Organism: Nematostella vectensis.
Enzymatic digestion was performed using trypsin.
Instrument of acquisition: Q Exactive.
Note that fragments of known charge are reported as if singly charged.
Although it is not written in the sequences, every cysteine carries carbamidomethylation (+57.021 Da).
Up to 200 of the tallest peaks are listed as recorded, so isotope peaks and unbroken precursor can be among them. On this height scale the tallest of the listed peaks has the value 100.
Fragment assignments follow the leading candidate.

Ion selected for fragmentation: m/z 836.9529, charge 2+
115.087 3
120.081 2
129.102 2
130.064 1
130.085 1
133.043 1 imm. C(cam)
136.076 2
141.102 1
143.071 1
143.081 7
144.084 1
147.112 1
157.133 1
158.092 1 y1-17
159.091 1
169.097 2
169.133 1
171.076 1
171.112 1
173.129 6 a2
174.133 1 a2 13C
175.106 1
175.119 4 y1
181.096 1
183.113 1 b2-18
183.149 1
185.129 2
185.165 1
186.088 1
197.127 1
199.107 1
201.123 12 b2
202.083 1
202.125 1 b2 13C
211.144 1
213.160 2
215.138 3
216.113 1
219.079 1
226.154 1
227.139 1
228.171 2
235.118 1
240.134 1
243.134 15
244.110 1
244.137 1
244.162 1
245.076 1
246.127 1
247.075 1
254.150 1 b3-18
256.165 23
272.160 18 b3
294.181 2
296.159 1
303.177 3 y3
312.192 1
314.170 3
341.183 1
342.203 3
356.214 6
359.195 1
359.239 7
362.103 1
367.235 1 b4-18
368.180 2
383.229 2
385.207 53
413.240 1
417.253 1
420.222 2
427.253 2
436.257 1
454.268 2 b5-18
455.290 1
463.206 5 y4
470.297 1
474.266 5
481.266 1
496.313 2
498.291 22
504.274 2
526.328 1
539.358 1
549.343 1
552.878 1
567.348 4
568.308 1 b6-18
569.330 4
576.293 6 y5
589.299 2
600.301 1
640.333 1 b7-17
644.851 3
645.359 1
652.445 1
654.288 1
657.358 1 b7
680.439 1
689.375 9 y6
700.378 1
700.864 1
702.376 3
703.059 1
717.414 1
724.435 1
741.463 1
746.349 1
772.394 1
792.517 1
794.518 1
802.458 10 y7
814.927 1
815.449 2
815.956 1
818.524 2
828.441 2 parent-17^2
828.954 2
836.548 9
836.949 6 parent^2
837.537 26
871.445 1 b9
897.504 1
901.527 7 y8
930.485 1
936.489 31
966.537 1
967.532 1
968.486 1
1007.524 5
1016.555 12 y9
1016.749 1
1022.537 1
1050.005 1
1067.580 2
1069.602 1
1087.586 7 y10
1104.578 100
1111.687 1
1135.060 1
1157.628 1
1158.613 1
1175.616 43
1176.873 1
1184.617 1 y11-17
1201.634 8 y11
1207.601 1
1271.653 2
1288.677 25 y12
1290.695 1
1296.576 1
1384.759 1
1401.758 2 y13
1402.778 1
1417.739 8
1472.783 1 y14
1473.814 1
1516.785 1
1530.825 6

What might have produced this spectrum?
SLALSNADVILLCGAR
Est. probability: 99%

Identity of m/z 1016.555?
Ion y9 is the peak at m/z 1016.555: the last 9 residues (DVILLCGAR), charge 1+.

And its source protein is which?
2-hydroxyacyl-CoA lyase 1 (NEMVEDRAFT_v1g170004, A7SFE8), residues 262 to 277.

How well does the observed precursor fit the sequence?
Expected m/z 836.9562; deviation -3.9 ppm.

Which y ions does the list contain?
y1, y3, y4, y5, y6, y7, y8, y9, y10, y11, y12, y13 and y14.